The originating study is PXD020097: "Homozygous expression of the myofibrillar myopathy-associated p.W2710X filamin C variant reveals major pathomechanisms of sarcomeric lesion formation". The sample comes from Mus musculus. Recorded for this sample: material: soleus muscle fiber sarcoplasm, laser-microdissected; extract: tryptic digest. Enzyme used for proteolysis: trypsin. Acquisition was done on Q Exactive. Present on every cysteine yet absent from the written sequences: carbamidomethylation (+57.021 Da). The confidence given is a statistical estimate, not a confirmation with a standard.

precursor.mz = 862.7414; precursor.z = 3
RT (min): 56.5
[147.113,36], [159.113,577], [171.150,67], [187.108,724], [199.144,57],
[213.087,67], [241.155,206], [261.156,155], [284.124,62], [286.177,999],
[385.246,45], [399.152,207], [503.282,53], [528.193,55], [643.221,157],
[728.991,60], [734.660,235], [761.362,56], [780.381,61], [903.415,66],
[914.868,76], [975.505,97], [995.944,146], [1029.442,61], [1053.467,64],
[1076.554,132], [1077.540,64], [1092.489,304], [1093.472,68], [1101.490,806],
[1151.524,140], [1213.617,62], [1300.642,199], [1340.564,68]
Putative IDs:
  SVVVPDADEDTSASHTLTEEELNK (99%)
Explained intensity: 80% | Bond coverage: 12 of 23 | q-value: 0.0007 | Protein: Myomesin-3 (Myom3, A2ABU4) | Taxon: Mus musculus | Observed mass: 2585.202 Da | Cleavage: one end was not made by the enzyme | Residues whose order the peaks leave open: S1-V2, P5-D10, T11-A13, L17-T18, E21-L22
Fragment assignments: y1 at 147.113, a2 at 159.113, VV-CO internal at 171.150, b2 at 187.108, VV internal at 199.144, PD internal at 213.087, y2 at 261.156, PDA internal at 284.124, b3 at 286.177, b4 at 385.246, PDAD internal at 399.152, y4 at 503.282, PDADE internal at 528.193, PDADED internal at 643.221, y6 at 761.362, y14 2+ at 780.381, y8 at 975.505, y9 at 1076.554, y20-H2O 2+ at 1092.489, y20 2+ at 1101.490, y10 at 1213.617, y11 at 1300.642